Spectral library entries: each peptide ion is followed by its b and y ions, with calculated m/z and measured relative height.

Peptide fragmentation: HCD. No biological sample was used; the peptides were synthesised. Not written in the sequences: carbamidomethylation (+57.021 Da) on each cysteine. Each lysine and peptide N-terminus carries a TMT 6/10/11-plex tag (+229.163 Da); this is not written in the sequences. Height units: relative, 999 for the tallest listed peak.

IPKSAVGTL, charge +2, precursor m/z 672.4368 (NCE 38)
132.10 20 y1+
233.15 50 y2+
290.17 20 y3+
343.25 999 b1+
440.31 20 b2+
442.80 140 b4++
478.32 549 b5++
501.31 30 y8++
527.85 420 b6++
556.37 290 b7++
606.89 220 b8++
904.57 20 y7+
955.63 30 b5+
1001.62 659 y8+
1054.70 10 b6+

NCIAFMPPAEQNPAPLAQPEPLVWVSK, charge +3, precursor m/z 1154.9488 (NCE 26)
376.28 44 y1+
463.31 67 y2+
529.33 67 y7++
562.38 67 y3+
617.33 44 b3+
642.38 133 y9++
688.36 67 b4+
706.41 44 y10++
748.46 155 y4+
835.43 178 b5+
847.00 511 y13++
931.04 289 y15++
966.47 999 b6+
988.06 44 y16++
1057.66 89 y7+
1063.53 22 b7+
1231.62 44 b9+
1249.19 133 y21++
1283.76 533 y9+
1360.66 44 b10+
1411.81 111 y10+
1482.85 44 y11+
1488.72 44 b11+
1602.76 89 b12+
1692.99 111 y13+
1770.85 67 b14+

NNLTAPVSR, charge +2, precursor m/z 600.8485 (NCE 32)
175.12 500 y1+
344.21 166 b1+
458.26 333 b2+
571.34 333 b3+
630.36 333 y6+
672.39 333 b4+
743.44 999 y7+
857.48 166 y8+
939.55 166 b7+
1026.58 166 b8+

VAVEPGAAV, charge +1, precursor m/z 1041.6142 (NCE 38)
189.12 20 y2+
329.24 500 b1+
400.28 999 b2+
414.23 100 y5+
499.34 609 b3+
628.39 500 b4+
725.44 30 b5+
782.46 60 b6+
853.50 50 b7+
924.54 10 b8+